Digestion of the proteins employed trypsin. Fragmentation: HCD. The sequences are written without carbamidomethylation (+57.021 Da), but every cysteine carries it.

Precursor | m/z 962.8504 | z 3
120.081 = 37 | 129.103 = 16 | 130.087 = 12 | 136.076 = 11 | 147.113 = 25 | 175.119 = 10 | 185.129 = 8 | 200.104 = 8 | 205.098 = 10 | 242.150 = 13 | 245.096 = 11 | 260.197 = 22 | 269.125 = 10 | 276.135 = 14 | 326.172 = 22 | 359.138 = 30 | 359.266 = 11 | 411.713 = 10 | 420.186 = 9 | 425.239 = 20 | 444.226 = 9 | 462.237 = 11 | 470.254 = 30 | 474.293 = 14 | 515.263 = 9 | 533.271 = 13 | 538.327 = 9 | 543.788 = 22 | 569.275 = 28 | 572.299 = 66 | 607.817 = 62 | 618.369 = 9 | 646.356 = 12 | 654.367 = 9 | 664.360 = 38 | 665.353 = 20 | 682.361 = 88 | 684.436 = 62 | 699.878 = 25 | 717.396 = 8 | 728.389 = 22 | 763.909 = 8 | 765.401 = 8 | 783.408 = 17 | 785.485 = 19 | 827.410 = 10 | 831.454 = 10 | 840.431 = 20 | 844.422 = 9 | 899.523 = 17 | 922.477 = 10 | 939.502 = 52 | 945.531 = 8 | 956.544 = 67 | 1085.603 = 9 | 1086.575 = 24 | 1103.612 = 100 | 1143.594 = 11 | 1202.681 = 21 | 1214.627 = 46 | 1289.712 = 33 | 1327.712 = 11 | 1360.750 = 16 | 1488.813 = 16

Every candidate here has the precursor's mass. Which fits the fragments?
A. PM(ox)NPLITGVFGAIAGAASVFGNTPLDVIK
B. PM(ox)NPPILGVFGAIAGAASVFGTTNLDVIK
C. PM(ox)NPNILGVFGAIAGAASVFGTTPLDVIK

A
Looking at matched b and y ions, we get 24 for A, 6 for B and 8 for C.

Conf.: 0.99
Peak labels: 120.081 = F immonium | 129.103 = y1-H2O | 130.087 = y1-NH3 | 147.113 = y1 | 185.129 = int AI | 200.104 = int AGA | 205.098 = int FG | 242.150 = int GAI | 245.096 = b2 | 260.197 = y2 | 276.135 = int FGA | 326.172 = int PLD | 359.138 = b3 | 359.266 = y3 | 420.186 = int FGNT | 425.239 = int PLDV | 474.293 = y4 | 538.327 = int PLDVI | 569.275 = b5 | 654.367 = a6 | 682.361 = b6 | 684.436 = y6 | 765.401 = b7-H2O | 783.408 = b7 | 785.485 = y7 | 840.431 = b8 | 899.523 = y8 | 922.477 = b9-NH3 | 939.502 = b9 | 956.544 = y9 | 1085.603 = y10-H2O | 1086.575 = b10 | 1103.612 = y10 | 1143.594 = b11 | 1202.681 = y11 | 1214.627 = b12 | 1289.712 = y12 | 1327.712 = b13 | 1360.750 = y13 | 1488.813 = y15